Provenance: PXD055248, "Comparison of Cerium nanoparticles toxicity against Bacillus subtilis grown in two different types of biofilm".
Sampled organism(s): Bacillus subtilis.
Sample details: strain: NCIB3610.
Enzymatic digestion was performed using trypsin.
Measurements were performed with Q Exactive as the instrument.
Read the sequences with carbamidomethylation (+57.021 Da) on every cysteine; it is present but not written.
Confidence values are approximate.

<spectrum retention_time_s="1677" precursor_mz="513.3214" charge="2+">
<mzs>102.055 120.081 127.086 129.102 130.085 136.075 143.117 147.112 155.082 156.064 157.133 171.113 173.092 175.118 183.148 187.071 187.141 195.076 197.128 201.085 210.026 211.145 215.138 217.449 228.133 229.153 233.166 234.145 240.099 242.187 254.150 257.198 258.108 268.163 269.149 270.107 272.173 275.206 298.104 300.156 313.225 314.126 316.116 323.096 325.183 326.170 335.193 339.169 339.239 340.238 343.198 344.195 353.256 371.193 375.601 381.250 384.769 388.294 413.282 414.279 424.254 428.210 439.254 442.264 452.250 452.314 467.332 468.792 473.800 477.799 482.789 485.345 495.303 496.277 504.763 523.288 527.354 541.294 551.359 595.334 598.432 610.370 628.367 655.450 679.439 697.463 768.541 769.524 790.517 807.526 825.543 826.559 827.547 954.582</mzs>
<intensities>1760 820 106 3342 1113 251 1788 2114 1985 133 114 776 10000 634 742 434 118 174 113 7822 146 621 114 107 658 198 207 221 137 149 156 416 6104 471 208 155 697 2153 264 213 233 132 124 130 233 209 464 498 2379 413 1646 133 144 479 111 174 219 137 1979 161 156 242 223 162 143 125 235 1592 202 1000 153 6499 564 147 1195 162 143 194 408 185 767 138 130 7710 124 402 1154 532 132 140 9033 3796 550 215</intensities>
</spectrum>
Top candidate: AEGLGLPIKK
Assignment confidence: very high
PTMs: none
Theoretical neutral mass: 1024.6281 Da
Mass error: +0.2 ppm
Intensity explained: 80%
Backbone bonds with an ion: 9 of 9
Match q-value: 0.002
From protein: Vegetative catalase (katA, P26901)
Location: 472-481
Order not shown by the fragments: none
Ion assignments: 173.092 a2, 825.543 y8, 201.085 b2, 655.450 y6, 485.345 y4, 258.108 b3, 129.102 y1-H2O, 339.239 internal PIK, 275.206 y2, 147.112 y1, 413.282 y8²⁺, 143.117 internal GL-CO, 102.055 imm(E), 343.198 a4, 468.792 y9-H2O²⁺, 768.541 y7, 130.085 y1-NH3, 477.799 y9²⁺, 171.113 internal GL, 598.432 y5, 183.148 internal LP-CO, 228.133 internal GLG, 211.145 internal LP, 371.193 b4, 268.163 internal GLP, 187.071 internal EG, 257.198 y2-H2O, 428.210 b5, 467.332 y4-H2O, 384.769 y7²⁺, 954.582 y9, 300.156 internal EGL, 541.294 b6, 381.250 internal LGLP, 523.288 b6-H2O, 242.187 internal IK, 240.099 b3-H2O, 388.294 y3